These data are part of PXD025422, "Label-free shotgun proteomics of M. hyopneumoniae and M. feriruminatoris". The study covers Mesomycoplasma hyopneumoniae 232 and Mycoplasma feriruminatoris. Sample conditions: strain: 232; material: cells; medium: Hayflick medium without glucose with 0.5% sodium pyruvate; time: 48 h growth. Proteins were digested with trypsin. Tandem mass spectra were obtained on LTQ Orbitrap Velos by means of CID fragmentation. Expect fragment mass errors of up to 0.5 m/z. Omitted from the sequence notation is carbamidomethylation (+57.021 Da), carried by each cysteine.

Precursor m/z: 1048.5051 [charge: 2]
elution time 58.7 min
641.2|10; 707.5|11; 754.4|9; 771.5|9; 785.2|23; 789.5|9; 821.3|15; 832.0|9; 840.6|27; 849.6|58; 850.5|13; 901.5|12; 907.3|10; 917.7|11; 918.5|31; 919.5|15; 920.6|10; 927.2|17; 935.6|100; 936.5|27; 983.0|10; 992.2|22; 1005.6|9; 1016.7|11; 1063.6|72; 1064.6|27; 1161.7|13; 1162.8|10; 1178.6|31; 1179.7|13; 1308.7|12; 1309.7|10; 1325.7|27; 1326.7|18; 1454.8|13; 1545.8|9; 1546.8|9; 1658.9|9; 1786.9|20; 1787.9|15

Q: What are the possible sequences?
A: IIGDENEFDQNNRLQYK
Confidence: 99%

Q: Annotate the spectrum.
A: 935.6 = y7; 1063.6 = y8; 849.6 = y13++; 1178.6 = y9; 918.5 = b8; 1325.7 = y10; 936.5 = y7 iso1; 840.6 = y13-H2O++; 1064.6 = y8 iso1; 785.2 = y12++; 992.2 = y16++; 1786.9 = b15; 1326.7 = y10 iso1; 919.5 = b8 iso1; 1787.9 = b15 iso1; 1179.7 = y9 iso1; 1161.7 = b10 or y9-NH3; 1454.8 = y11; 1308.7 = y10-NH3; 901.5 = b8-NH3; 707.5 = y5; 917.7 = y7-H2O; 1309.7 = y10-NH3 iso1; 907.3 = y14++; 983.0 = y16-H2O++; 1545.8 = b13; 754.4 = b7-NH3; 1005.6 = a9; 1658.9 = b14; 771.5 = b7; 1546.8 = b13 iso1

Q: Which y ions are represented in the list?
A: y5, y7, y8, y9, y10, y11, y12, y13, y14 and y16.